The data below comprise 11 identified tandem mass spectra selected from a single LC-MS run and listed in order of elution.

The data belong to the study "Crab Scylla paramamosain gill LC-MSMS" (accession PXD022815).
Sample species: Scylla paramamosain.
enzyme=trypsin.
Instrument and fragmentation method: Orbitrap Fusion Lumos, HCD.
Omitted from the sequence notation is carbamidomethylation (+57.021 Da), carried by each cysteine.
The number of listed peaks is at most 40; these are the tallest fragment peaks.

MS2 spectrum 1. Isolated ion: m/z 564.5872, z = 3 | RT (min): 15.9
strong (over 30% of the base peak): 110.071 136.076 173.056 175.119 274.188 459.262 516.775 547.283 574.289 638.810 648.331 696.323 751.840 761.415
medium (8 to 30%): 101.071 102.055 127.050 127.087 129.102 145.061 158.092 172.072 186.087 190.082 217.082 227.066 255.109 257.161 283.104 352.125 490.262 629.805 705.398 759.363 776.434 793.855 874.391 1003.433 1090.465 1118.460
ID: DGQDEDDRLTGSEVR [near certain, 99%]
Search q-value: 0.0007
Protein match: Collagen IV NC1 domain-containing protein (O3P69_006573, A0AAW0U358)
Fragment annotation: imm Q at 101.07 | imm E at 102.06 | a2+ at 145.06 | y1-NH3+ at 158.09 | b2+ at 173.06 | y1+ at 175.12 | int(GQ) at 186.09 | int(SE) at 217.08 | y2-NH3+ at 257.16 | y2+ at 274.19 | b3-H2O+ at 283.10 | y8++ at 459.26 | y4+ at 490.26 | y9++ at 516.78 | y5+ at 547.28 | y10++ at 574.29 | y11-H2O++ at 629.81 | y11++ at 638.81 | y6+ at 648.33 | y12++ at 696.32 | y13-NH3++ at 751.84 | y7+ at 761.42

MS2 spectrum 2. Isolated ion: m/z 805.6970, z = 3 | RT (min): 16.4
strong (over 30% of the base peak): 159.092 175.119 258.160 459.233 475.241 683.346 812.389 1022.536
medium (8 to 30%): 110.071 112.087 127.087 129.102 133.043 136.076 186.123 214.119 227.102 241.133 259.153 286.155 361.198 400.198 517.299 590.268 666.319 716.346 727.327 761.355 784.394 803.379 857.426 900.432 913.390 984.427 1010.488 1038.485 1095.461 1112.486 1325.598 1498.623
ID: RPQVSDEPECQGDPSTDRWR [very likely, 90%]
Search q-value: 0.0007
Protein match: Uncharacterized protein (O3P69_014824, A0AAW0TY24)
Fragment annotation: imm R-NH3 at 112.09 | imm C(cam) at 133.04 | imm W at 159.09 | y1+ at 175.12 | int(EP) at 227.10 | y3++ at 259.15 | y2+ at 361.20 | y7++ at 459.23 | y3+ at 517.30 | b6-NH3+ at 666.32 | b6+ at 683.35 | y5-NH3+ at 716.35 | a7+ at 784.39 | y6-NH3+ at 803.38 | b7+ at 812.39 | y7-NH3+ at 900.43 | a9+ at 1010.49 | b9+ at 1038.49 | b13+ at 1498.62

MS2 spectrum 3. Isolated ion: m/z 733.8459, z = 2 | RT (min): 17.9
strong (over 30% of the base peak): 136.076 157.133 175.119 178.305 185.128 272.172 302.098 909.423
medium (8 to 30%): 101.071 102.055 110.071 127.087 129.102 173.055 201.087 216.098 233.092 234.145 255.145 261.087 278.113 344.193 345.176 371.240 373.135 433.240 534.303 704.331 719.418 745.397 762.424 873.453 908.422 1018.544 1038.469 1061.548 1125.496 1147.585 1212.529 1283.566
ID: ALASSEGFGQQSER [very likely, 90%]
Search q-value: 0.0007
Protein match: Laminin subunit gamma-1 (O3P69_006102, A0AAW0U5X4)
Fragment annotation: imm Q at 101.07 | imm E at 102.06 | a2+ at 157.13 | y1+ at 175.12 | b2+ at 185.13 | y6+ at 704.33 | y8+ at 908.42

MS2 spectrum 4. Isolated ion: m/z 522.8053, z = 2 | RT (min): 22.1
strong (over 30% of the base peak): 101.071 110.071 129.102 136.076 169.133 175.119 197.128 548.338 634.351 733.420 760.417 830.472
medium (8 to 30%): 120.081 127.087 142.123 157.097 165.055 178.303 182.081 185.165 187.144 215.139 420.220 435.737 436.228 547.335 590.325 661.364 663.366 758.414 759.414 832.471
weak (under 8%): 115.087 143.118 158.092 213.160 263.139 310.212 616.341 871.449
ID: LTPVLTASSR [near certain, 99%]
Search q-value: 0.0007
Fragment annotation: y1-NH3+ at 158.09 | y1+ at 175.12 | a2+ at 187.14 | b2-H2O+ at 197.13 | b2+ at 215.14 | int(PVL) at 310.21 | y4+ at 420.22 | y6-H2O+ at 616.34 | y6+ at 634.35 | y7+ at 733.42 | y8+ at 830.47

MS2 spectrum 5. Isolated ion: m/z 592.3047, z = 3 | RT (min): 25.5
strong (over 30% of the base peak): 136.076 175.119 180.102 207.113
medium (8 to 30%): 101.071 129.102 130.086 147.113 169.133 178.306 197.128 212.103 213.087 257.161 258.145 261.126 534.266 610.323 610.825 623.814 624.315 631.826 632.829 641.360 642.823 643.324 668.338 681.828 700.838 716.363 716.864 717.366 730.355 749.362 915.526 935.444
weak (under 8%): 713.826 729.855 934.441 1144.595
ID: LM(+15.99)QELNDERLLEQK [very likely, 90%]
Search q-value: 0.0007
Fragment annotation: imm Q at 101.07 | y1-H2O+ at 129.10 | y1-NH3+ at 130.09 | y1+ at 147.11 | b2-CH4SO+ at 197.13 | y2-H2O+ at 257.16 | y2-NH3+ at 258.15 | b2+ at 261.13 | y7+ at 915.53 | y9+ at 1144.60

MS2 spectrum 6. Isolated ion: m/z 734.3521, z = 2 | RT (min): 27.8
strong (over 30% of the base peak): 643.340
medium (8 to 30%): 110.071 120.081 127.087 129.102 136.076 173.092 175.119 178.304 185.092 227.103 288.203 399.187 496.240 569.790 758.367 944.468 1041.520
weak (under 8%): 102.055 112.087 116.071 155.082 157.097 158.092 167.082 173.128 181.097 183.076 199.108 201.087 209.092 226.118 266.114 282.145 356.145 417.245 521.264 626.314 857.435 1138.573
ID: EAEPPSVDPEEIR [near certain, 99%]
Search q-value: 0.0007
Protein match: Dystonin (O3P69_016548, A0AAW0SHI8)
Fragment annotation: a1+ at 102.06 | imm R-NH3 at 112.09 | int(PS-CO) at 157.10 | y1-NH3+ at 158.09 | int(PS-H2O) at 167.08 | a2+ at 173.09 | y1+ at 175.12 | b2-H2O+ at 183.08 | int(PS) at 185.09 | int(EP-CO) at 199.11 | b2+ at 201.09 | int(EP-H2O) at 209.09 | int(EP) at 227.10 | int(PPS) at 282.15 | y2+ at 288.20 | int(PEE) at 356.15 | int(PSVD) at 399.19 | y3+ at 417.25 | int(PPSVD) at 496.24 | y9++ at 521.26 | y10++ at 569.79 | y5-NH3+ at 626.31 | y5+ at 643.34 | y6+ at 758.37 | y7+ at 857.44 | y8+ at 944.47 | y9+ at 1041.52 | y10+ at 1138.57

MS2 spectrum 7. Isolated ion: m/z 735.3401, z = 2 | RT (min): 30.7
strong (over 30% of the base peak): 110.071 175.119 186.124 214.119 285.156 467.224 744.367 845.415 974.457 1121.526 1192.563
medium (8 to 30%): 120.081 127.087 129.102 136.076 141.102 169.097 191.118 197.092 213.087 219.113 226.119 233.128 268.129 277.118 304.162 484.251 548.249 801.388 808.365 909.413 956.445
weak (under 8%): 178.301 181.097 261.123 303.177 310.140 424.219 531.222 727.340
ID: NVAFETPYPM(+15.99)ER [near certain, 99%]
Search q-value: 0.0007
Fragment annotation: imm F at 120.08 | imm Y at 136.08 | y1+ at 175.12 | a2+ at 186.12 | b2-NH3+ at 197.09 | b2+ at 214.12 | b3-NH3+ at 268.13 | b3+ at 285.16 | y2+ at 304.16 | y4-CH4SO+ at 484.25 | y4-NH3+ at 531.22 | y4+ at 548.25 | y6-CH4SO+ at 744.37 | y6+ at 808.37 | y7-CH4SO+ at 845.42 | y7+ at 909.41 | y8-CH4SO+ at 974.46 | y9-CH4SO+ at 1121.53 | y10-CH4SO+ at 1192.56

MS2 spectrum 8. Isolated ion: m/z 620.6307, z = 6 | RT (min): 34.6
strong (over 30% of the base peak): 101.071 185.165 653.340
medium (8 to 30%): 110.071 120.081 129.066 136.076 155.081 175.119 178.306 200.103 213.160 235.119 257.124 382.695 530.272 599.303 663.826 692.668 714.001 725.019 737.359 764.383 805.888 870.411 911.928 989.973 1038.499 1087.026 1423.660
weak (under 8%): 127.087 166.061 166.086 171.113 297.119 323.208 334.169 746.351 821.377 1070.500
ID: VLGAQADPHGKFNM(+15.99)PPGVM(+15.99)EHFETATRDPSFFR [very likely, 90%]
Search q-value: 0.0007
Fragment annotation: imm Q at 101.07 | imm H at 110.07 | imm F at 120.08 | int(PG-CO) at 127.09 | int(GA) at 129.07 | int(PG) at 155.08 | int(LG) at 171.11 | y1+ at 175.12 | a2+ at 185.17 | int(AQ) at 200.10 | b2+ at 213.16 | int(PH) at 235.12 | int(GAQ) at 257.12 | b4-H2O+ at 323.21 | y10++ at 599.30 | y5+ at 653.34 | y11++ at 663.83 | y18+++ at 714.00 | y12++ at 737.36 | y19+++ at 746.35 | y13++ at 805.89 | y14++ at 870.41 | y18-CH4SO++ at 1038.50 | y18++ at 1070.50

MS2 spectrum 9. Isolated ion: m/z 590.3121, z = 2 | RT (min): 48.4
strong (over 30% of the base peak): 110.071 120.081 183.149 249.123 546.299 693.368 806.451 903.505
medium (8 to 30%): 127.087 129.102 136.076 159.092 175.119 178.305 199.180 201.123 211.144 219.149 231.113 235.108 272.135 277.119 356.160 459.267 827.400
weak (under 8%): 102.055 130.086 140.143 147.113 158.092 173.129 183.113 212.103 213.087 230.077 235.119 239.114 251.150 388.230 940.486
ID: EFPLFSAVNR [near certain, 99%]
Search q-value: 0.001
Protein match: Cytosol aminopeptidase domain-containing protein (O3P69_003824, A0AAW0UFT0)
Fragment annotation: a1+ at 102.06 | imm F at 120.08 | y1-NH3+ at 158.09 | y1+ at 175.12 | int(PL-CO) at 183.15 | int(PL) at 211.14 | int(FS) at 235.11 | a2+ at 249.12 | y2-NH3+ at 272.14 | b2+ at 277.12 | b3-H2O+ at 356.16 | y3+ at 388.23 | y4+ at 459.27 | y5+ at 546.30 | y6+ at 693.37 | y7+ at 806.45 | y8+ at 903.51

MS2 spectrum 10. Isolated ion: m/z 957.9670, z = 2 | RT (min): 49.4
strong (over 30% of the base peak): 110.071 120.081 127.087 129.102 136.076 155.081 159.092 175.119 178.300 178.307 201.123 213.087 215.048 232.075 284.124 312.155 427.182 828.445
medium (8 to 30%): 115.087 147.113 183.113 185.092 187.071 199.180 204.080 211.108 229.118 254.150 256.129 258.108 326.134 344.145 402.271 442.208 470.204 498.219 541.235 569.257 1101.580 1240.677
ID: ACIPGEWATTPDVDAALK [very likely, 90%]
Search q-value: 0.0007
Protein match: Transferrin-like domain-containing protein (O3P69_000894, A0AAW0UVA1)
Fragment annotation: y1-H2O+ at 129.10 | y1+ at 147.11 | imm W at 159.09 | a2+ at 204.08 | b2+ at 232.08 | y4+ at 402.27 | b4+ at 442.21 | y8+ at 828.45 | y11+ at 1101.58

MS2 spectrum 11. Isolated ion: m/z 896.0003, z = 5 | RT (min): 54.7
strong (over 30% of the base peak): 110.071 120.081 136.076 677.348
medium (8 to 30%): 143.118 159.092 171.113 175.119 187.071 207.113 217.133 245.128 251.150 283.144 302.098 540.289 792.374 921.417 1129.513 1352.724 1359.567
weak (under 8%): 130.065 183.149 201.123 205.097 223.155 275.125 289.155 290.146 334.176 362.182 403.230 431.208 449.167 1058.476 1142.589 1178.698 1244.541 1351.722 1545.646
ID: VAYFGEDIGM(+15.99)NTHHVTWHLEFPFWWDDAHEDHHIDR [very likely, 90%]
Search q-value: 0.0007
Fragment annotation: imm H at 110.07 | imm F at 120.08 | imm Y at 136.08 | a2+ at 143.12 | imm W at 159.09 | b2+ at 171.11 | y1+ at 175.12 | int(GE) at 187.07 | int(VT) at 201.12 | int(FG) at 205.10 | int(FP-CO) at 217.13 | int(HL-CO) at 223.16 | int(FP) at 245.13 | int(HL) at 251.15 | int(HH) at 275.13 | y2+ at 290.15 | int(GED) at 302.10 | b3+ at 334.18 | y3+ at 403.23 | int(PFW) at 431.21 | int(FGED) at 449.17 | y4+ at 540.29 | y5+ at 677.35 | y6+ at 792.37 | y7+ at 921.42 | y8+ at 1058.48 | y9+ at 1129.51 | y10+ at 1244.54 | y11+ at 1359.57 | y12+ at 1545.65